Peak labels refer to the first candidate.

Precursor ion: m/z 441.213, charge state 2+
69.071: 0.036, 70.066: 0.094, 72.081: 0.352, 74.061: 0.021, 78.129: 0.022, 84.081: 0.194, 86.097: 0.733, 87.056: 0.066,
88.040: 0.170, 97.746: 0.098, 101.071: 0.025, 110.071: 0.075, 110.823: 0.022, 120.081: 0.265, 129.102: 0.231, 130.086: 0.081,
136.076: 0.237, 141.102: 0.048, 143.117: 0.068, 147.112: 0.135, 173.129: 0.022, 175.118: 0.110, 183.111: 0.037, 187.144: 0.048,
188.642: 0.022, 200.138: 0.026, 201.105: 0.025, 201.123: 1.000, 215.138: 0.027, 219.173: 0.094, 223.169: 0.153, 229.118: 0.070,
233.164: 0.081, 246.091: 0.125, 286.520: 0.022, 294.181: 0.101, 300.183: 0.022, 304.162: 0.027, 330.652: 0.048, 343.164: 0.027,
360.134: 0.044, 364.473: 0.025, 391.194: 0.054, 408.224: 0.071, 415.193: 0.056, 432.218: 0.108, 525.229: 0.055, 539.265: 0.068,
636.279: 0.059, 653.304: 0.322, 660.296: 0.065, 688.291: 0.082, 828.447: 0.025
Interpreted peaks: 84.081 = Imm-K-NH3; 86.097 = Imm-L/I; 87.056 = Imm-N; 88.040 = a1; 120.081 = Imm-F; 129.102 = y1-H2O; 130.086 = y1-NH3; 147.112 = y1; 201.123 = a2; 229.118 = b2; 246.091 = internal NM; 294.181 = y2; 343.164 = b3; 360.134 = internal NMN; 391.194 = y3-NH3; 408.224 = y3; 539.265 = y4; 636.279 = y5-NH3; 653.304 = y5
Likeliest peptide: DLNMNFK, very strong, 99%
Modified residues: none | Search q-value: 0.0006 | Order taken from the database: D1-L2

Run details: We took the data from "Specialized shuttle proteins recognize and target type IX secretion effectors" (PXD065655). In terms of species, the sample is from Flavobacterium johnsoniae. The study asks which PorP/SprF-like shuttle proteins recognize Type B C-terminal domains (CTDs) of type IX secretion substrates in Flavobacterium johnsoniae. Strains producing sfGFP fused to various CTDs, or periplasmic sfGFP as a control, were cross-linked and anti-GFP pull-downs were analysed by label-free quantitative proteomics, with three biological replicates each injected three times. Sample conditions: strain: CJ1827 (streptomycin-resistant derivative of ATCC 17061); material: cell lysate; medium: Casitone Yeast Extract (CYE); extract: anti-GFP co-immunoprecipitation after DSSO cross-linking. Digestion of the proteins employed trypsin. Which instrument? Q Exactive Plus. Fragments with a clear isotope pattern were recalculated as singly charged ions.